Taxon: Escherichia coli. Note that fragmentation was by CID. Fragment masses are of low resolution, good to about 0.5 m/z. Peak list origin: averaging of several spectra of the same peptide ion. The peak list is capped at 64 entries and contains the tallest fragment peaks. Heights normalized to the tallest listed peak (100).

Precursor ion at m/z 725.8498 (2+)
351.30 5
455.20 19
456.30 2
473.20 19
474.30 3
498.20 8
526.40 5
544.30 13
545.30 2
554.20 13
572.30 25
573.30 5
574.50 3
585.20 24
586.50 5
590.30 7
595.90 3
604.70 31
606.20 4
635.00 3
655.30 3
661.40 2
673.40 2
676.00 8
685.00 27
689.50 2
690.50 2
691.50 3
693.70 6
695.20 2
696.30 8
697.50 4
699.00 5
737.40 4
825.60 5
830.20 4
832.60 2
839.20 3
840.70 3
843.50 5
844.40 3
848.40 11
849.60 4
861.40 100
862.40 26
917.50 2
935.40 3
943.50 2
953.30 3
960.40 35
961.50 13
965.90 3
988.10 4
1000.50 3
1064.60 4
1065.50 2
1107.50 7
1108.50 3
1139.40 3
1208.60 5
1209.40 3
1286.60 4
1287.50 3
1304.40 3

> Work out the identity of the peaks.
351.30 (y3 +GFK) | 498.20 (y4 +F) | 585.20 (y5 +S) | 861.40 (y7 +FE) | 960.40 (y8 +V) | 1107.50 (y9 +M[+15.9949]) | 554.20 (y9 2+) | 1208.60 (y10 +T) | 604.70 (y10 2+) | 590.30 (b5) | 737.40 (b6 +F) | 953.30 (b8 +ES) | 696.30 (y6-H2O) | 843.50 (y7-H2O) | 943.50 (y8-NH3) | 473.20 (b4-H2O) | 572.30 (b5-H2O) | 848.40 (b7-H2O) | 935.40 (b8-H2O) | 1139.40 (b10-H2O) | 1286.60 (b11-H2O) | 474.30 (b4-H2O M+1) | 573.30 (b5-H2O M+1) | 849.60 (b7-H2O M+1) | 862.40 (y7 M+1) | 961.50 (y8 M+1) | 1108.50 (y9 M+1) | 1209.40 (y10 M+1) | 1287.50 (b11-H2O M+1)

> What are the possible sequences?
ELTM[+15.9949]VFESFGFK
Certainty: secure, 99%

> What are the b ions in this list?
b5, b6 and b8.

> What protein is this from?
RNase adapter protein RapZ (rapZ, P0A894), residues 159 to 170.

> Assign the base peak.
The signal at m/z 861.40 is annotated y7: the last 7 residues (FESFGFK), charge 1+.